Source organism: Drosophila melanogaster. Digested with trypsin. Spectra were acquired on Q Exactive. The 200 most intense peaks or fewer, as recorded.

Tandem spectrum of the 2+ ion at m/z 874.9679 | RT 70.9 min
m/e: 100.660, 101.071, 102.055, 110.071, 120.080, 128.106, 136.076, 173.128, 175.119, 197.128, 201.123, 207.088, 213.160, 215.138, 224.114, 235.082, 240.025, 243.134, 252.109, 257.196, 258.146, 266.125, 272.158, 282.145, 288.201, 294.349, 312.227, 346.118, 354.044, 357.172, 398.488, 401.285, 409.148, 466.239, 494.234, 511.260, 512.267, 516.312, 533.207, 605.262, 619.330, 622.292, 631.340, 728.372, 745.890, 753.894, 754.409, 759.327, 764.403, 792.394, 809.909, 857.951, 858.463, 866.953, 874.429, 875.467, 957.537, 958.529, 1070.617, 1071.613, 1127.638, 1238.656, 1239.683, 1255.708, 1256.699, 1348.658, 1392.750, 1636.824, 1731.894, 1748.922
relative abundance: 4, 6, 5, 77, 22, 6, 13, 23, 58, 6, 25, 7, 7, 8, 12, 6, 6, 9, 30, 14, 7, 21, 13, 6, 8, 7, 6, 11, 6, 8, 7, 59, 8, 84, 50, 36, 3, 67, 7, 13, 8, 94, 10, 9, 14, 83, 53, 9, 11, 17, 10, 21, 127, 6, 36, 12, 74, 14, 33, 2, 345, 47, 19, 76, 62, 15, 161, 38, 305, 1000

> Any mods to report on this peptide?
Nope.

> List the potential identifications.
IENHQGLVNIDDIIR
Probability correct: 99%

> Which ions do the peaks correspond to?
* 175.119 = y1
* 288.201 = y2
* 401.285 = y3
* 516.312 = y4
* 631.340 = y5
* 858.463 = y7
* 957.537 = y8
* 1070.617 = y9
* 1127.638 = y10
* 1255.708 = y11
* 1392.750 = y12
* 753.894 = y13^2
* 243.134 = b2
* 357.172 = b3
* 494.234 = b4
* 622.292 = b5
* 792.394 = b7
* 1348.658 = b12
* 1238.656 = y11-NH3
* 809.909 = y14-NH3^2
* 605.262 = b5-NH3
* 215.138 = a2
* 466.239 = a4
* 764.403 = a7
* 1748.922 = prec
* 213.160 = LV internal
* 224.114 = NH-CO internal
* 252.109 = NH internal
* 266.125 = HQ internal
* 101.071 = imm. Q
* 102.055 = imm. E
* 110.071 = imm. H
* 1071.613 = y9 M+1

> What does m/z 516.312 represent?
At m/z 516.312: y4, corresponding to the last 4 residues (DIIR), charge 1+.

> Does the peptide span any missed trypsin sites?
The peptide contains none.

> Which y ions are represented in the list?
y1, y2, y3, y4, y5, y7, y8, y9, y10, y11, y12 and y13.

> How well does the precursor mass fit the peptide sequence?
The calculated m/z comes out at 874.9681, for an error of -0.3 ppm.